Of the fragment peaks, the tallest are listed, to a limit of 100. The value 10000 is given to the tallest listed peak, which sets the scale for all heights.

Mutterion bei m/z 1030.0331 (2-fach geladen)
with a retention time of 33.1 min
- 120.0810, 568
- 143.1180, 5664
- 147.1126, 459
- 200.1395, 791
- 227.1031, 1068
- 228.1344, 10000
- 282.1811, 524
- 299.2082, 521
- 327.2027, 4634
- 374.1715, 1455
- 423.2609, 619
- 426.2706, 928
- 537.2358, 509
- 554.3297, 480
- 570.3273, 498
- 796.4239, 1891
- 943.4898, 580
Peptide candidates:
1. [Carbamidomethyl]-IGVVQFSNDVFPEFYLK [medium]
Identified fragments:
| m/z | ion |
|---|---|
| 120.0810 | imm(F) |
| 143.1180 | a1 |
| 147.1126 | y1 |
| 200.1395 | a2 |
| 227.1031 | int(PE) |
| 228.1344 | b2 |
| 299.2082 | a3 |
| 327.2027 | b3 |
| 374.1715 | int(FPE) |
| 423.2609 | y3 |
| 426.2706 | b4 |
| 537.2358 | int(PEFY) |
| 554.3297 | b5 |
| 570.3273 | y4 |
| 796.4239 | y6 |
| 943.4898 | y7 |

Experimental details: Source species: Mus musculus. Experimental condition: material: plantaris tendon; genotype: wild type; treatment: mechanical overload; time: 14 days overload; extract: 4 M guanidine-HCl soluble fraction. The digest was prepared with trypsin. The peptides were measured on Q Exactive.